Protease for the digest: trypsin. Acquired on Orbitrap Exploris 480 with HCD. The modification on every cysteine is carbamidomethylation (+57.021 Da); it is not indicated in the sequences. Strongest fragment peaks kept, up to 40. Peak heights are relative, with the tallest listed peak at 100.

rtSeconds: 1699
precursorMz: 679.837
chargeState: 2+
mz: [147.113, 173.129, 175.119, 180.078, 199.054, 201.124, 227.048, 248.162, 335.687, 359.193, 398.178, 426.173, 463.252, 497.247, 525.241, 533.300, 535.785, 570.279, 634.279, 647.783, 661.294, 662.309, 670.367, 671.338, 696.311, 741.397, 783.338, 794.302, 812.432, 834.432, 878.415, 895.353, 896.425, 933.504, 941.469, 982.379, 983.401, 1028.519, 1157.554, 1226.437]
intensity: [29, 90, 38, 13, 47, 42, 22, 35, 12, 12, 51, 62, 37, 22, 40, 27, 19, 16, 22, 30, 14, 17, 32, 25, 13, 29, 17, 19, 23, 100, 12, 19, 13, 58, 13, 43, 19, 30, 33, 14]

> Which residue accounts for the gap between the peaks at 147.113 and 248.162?
Gap of 101.049 observed, consistent with residue mass 101.048 for threonine (T).

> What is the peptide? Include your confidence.
1) SSNHVGNSISQTK (99%)

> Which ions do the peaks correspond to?
y1 147.11, y2 248.16, y3-17 359.19, a4 398.18, b4 426.17, y4 463.25, a5 497.25, b5 525.24, y10^2+ 535.79, b7 696.31, b8 783.34, y8 834.43, b9-18 878.42, b9 896.43, y9 933.50

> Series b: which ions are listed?
b4, b5, b7, b8 and b9.